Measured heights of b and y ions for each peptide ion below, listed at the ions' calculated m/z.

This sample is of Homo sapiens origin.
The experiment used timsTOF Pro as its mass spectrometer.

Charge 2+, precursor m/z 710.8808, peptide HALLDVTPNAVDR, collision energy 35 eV
209.103: 0.53 b2
322.187: 0.42 b3
389.214: 0.49 y3
435.271: 1.00 b4
550.298: 0.57 b5
574.294: 0.25 y5
649.367: 0.30 b6
671.347: 0.42 y6
750.414: 0.30 b7
772.395: 0.61 y7
871.463: 0.53 y8
986.490: 0.16 y9
1099.574: 0.28 y10
1212.658: 0.12 y11
1283.695: 0.35 y12

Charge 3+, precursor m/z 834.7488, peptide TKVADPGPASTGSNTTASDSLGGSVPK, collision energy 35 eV
244.166: 0.77 y2
515.282: 0.88 b5
544.309: 0.63 y6
744.425: 0.57 y8
789.884: 0.64 y17++
859.452: 1.00 y9
946.484: 0.59 y10
1017.521: 0.72 y11
1118.569: 0.62 y12

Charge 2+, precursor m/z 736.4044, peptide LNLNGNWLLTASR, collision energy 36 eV
228.134: 0.19 b2
262.151: 0.14 y2
333.188: 0.17 y3
341.218: 0.11 b3
434.236: 1.00 y4
455.261: 0.16 b4
547.320: 0.24 y5
626.326: 0.09 b6
660.404: 0.29 y6
812.405: 0.11 b7
846.483: 0.22 y7
925.489: 0.13 b8
960.526: 0.10 y8
1017.548: 0.18 y9
1131.591: 0.23 y10
1244.675: 0.12 y11
1297.690: 0.09 b12

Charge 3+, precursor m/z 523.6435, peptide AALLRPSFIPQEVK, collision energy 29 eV
246.181: 0.54 y2
357.213: 0.65 y6++
375.224: 0.68 y3
503.282: 0.26 y4
525.351: 0.30 b5
600.335: 0.95 y5
600.840: 0.76 y10++
657.382: 0.59 y11++
709.436: 0.38 b7
713.419: 0.28 y6
713.924: 0.96 y12++
749.443: 0.35 y13++
856.504: 1.00 b8
969.588: 0.29 b9

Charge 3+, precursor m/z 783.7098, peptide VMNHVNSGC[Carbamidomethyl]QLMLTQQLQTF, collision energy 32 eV
267.134: 1.00 y2
348.168: 0.39 b6++
395.193: 0.35 y3
420.195: 0.04 b8++
482.218: 0.10 b4
500.210: 0.31 b9++
508.277: 0.51 y4
564.240: 0.57 b10++
581.286: 0.47 b5
620.782: 0.47 b11++
636.335: 0.15 y5
686.302: 0.42 b12++
695.329: 0.35 b6
742.844: 0.51 b13++
764.394: 0.30 y6
782.361: 0.15 b7
793.368: 0.10 b14++
839.383: 0.31 b8
857.397: 0.20 b15++
865.441: 0.09 y7
921.426: 0.40 b16++
977.968: 0.31 b17++
978.525: 0.29 y8
999.414: 0.30 b9
1041.998: 0.15 b18++
1092.522: 0.31 b19++
1109.566: 0.05 y9
1127.472: 0.17 b10
1240.556: 0.19 b11
1371.597: 0.24 b12
1484.681: 0.36 b13

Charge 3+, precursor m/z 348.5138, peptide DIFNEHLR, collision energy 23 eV
288.203: 0.87 y2
408.212: 0.88 y6++
425.262: 1.00 y3
554.305: 0.50 y4
619.272: 0.30 b5
668.347: 0.38 y5

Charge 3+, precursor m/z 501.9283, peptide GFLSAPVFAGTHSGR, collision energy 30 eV
228.619: 0.56 y4++
232.140: 0.40 y2
416.707: 0.56 y8++
456.231: 0.44 y4
514.767: 0.68 y10++
593.802: 0.60 y12++
614.300: 1.00 y6
650.344: 0.61 y13++
685.338: 0.39 y7
832.406: 0.74 y8
931.474: 0.22 y9
1028.527: 0.26 y10

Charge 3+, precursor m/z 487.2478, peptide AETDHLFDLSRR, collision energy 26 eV
201.087: 0.49 b2
266.172: 0.58 y4++
302.135: 0.43 b3
397.219: 0.61 y6++
418.252: 0.56 y3
453.761: 0.45 y7++
522.291: 0.37 y8++
531.336: 0.35 y4
554.221: 0.26 b5
579.804: 0.92 y9++
630.328: 1.00 y10++
643.312: 0.15 b11++
646.363: 0.66 y5
667.305: 0.35 b6
694.849: 0.49 y11++
793.432: 0.28 y6
814.373: 0.23 b7
929.400: 0.24 b8

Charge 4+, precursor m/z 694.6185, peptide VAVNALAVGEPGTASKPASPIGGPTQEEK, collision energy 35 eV
276.155: 0.41 y2
394.693: 0.50 y7++
455.261: 0.78 b5
533.257: 0.64 y4
568.345: 0.50 b6
607.307: 0.82 y12++
634.304: 0.33 y5
639.382: 0.51 b7
731.357: 1.00 y6
738.451: 0.37 b8
788.378: 0.51 y7
795.472: 0.31 b9
798.915: 0.17 y16++
845.400: 0.71 y8
849.439: 0.36 y17++
877.950: 0.61 y18++
926.476: 0.81 y19++
958.484: 0.62 y9
1055.537: 0.28 y10
1078.589: 0.47 b12
1310.659: 0.47 y13

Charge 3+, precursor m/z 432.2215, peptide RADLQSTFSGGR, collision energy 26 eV
289.162: 0.26 y3
292.661: 0.42 b5++
343.172: 0.35 b3
376.194: 0.44 y4
456.257: 1.00 b4
523.262: 0.54 y5
534.259: 0.13 y10++
584.315: 0.27 b5
624.310: 0.34 y6
671.347: 0.55 b6
711.342: 0.34 y7
772.395: 0.25 b7

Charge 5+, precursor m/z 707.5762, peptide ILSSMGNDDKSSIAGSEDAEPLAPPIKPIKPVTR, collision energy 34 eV
227.175: 0.37 b2
405.763: 0.35 y7++
469.811: 0.57 y8++
472.288: 0.67 y4
526.353: 0.21 y9++
574.879: 0.44 y10++
600.383: 0.33 y5
623.406: 1.00 y11++
658.924: 0.40 y12++
703.344: 0.18 b7
715.466: 0.40 y13++
738.854: 0.29 b15++
763.993: 0.70 y14++
810.520: 0.63 y7
864.033: 0.42 y16++
921.546: 0.35 y17++
938.615: 0.34 y8
939.923: 0.41 b19++
1051.699: 0.22 y9
1058.094: 0.49 y20++
1061.493: 0.16 b10
1148.751: 0.57 y10
1235.557: 0.27 b12
1245.804: 0.11 y11

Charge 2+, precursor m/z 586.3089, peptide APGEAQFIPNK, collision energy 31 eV
226.119: 0.49 b3
261.156: 0.48 y2
355.161: 0.22 b4
358.208: 1.00 y3
426.198: 0.58 b5
471.293: 0.44 y4
554.257: 0.29 b6
618.361: 0.52 y5
701.325: 0.50 b7
746.420: 0.32 y6
814.409: 0.12 b8
817.457: 0.44 y7
911.462: 0.05 b9
946.499: 0.39 y8
1003.521: 0.64 y9
1100.573: 0.35 y10

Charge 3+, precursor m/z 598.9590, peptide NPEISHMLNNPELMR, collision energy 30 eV
323.173: 0.78 y5++
419.243: 0.49 y3
454.230: 0.40 b4
548.286: 0.93 y4
645.339: 1.00 y5
671.324: 0.70 y11++
759.382: 0.40 y6
873.425: 0.23 y7
922.445: 0.37 b8
986.509: 0.66 y8
1036.488: 0.13 b9